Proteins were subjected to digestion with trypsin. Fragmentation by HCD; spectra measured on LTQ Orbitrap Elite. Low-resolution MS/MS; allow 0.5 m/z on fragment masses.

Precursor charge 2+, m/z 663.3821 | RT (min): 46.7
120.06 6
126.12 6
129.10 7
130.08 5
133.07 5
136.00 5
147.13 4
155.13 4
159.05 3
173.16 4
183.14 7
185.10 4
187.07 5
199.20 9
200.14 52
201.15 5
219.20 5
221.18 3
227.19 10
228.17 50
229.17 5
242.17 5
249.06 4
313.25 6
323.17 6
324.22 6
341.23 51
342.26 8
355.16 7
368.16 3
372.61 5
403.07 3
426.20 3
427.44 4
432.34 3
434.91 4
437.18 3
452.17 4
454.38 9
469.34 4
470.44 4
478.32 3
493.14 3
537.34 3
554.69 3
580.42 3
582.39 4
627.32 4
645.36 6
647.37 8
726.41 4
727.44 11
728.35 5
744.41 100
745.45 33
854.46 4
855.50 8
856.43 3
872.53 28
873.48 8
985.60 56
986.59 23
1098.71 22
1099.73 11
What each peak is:
* 647.37 = y5
* 744.41 = y6
* 872.53 = y7
* 985.60 = y8
* 1098.71 = y9
* 228.17 = b2
* 341.23 = b3
* 454.38 = b4
* 582.39 = b5
* 726.41 = y6-H2O
* 727.44 = y6-NH3
* 854.46 = y7-H2O
* 855.50 = y7-NH3
* 323.17 = b3-H2O
* 200.14 = a2
* 313.25 = a3
* 120.06 = imm. F
* 728.35 = y6-NH3 isotope
* 745.45 = y6 isotope
* 856.43 = y7-NH3 isotope
* 873.48 = y7 isotope
* 986.59 = y8 isotope
* 1099.73 = y9 isotope
Suggested sequence: NLILQPPFREV, 0.99
Modifications: none; Elemental formula: C62H100N16O16; Monoisotopic mass: 1324.7503 Da; Error: -0.5 ppm; Matched intensity: 72%; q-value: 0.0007; Observed mass: 1324.750 Da; Peptide ends: one end was not made by the enzyme; Order not fixed by the main ion series: N1-L2, P7-V11